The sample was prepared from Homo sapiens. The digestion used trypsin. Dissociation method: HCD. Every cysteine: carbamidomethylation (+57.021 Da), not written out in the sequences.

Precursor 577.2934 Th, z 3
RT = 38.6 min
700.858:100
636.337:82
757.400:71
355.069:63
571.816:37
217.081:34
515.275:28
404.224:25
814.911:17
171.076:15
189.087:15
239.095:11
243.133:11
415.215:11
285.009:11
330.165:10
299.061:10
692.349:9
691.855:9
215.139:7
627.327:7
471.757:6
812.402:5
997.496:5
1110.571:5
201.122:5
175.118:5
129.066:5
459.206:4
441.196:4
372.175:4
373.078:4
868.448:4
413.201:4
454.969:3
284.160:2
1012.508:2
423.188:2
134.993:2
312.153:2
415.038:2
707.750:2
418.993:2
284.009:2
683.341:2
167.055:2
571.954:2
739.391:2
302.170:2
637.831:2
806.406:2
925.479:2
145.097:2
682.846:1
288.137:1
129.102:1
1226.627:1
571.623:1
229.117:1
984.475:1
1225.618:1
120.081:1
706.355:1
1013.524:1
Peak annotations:
175.118 → y1 +R
404.224 → y4 +AGT
415.215 → y8^2
471.757 → y9^2 +L
515.275 → y10^2 +S
571.816 → y11^2 +L
636.337 → y12^2 +E
700.858 → y13^2 +E
757.400 → y14^2 +L
814.911 → y15^2 +D
217.081 → b2 +TD
330.165 → b3 +L
459.206 → b4 +E
812.402 → y8-NH3
925.479 → y9-NH3
1012.508 → y10-NH3
627.327 → y12-H2O^2
691.855 → y13-H2O^2
692.349 → y13-NH3^2
806.406 → y15-NH3^2
312.153 → b3-H2O
441.196 → b4-H2O
189.087 → a2
302.170 → a3
571.623 → precursor-NH3^3
129.066 → int. AG
201.122 → int. LS
215.139 → int. LE-CO
229.117 → int. DL
243.133 → int. LE
372.175 → int. LEE
571.954 → precursor-NH3^3 M+1
Candidate: TDLEELSLGPRDAGTR - 0.99
Modifications: none
Elemental formula: C71H120N22O28
Precursor error: -3.4 ppm
Intensity explained: 76%
Cleavages seen: 10 of 15
Organism: Homo sapiens
Precursor neutral mass: 1728.858 Da
Order taken from the database: G9-D12, A13-T15